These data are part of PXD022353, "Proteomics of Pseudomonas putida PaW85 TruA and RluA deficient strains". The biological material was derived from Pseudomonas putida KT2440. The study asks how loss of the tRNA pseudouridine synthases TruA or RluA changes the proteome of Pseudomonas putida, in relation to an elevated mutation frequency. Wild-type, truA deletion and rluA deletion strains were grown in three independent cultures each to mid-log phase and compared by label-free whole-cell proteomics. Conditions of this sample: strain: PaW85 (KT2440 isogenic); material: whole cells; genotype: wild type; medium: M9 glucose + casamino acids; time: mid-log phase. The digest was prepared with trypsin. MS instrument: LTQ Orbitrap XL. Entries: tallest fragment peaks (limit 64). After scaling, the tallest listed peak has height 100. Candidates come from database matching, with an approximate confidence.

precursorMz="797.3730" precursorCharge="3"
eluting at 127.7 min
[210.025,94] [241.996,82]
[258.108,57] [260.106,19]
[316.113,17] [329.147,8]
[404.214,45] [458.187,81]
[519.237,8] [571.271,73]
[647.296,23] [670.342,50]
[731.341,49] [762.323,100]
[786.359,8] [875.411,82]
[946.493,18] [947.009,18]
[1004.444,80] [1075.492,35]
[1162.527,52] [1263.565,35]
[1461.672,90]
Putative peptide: AADAEIVMQPTTSAELDQDGAEK
How sure: 99%
Modifications: none; Monoisotopic mass: 2389.0955 Da; Precursor error: +0.7 ppm; Matched intensity: 81%; Bonds covered: 15 of 22; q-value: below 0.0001; Observed mass: 2389.097 Da; Order taken from the database: A1-D3, M8-Q9, P10-T11, G20-K23
What each peak is: 404.214: y4, 519.237: y5, 647.296: y6, 762.323: y7, 875.411: y8, 1004.444: y9, 1075.492: y10, 1162.527: y11, 1263.565: y12, 1461.672: y14, 731.341: y14++, 258.108: b3, 329.147: b4, 458.187: b5, 571.271: b6, 670.342: b7, 786.359: y15-H2O++, 260.106: internal MQ, 316.113: internal DAE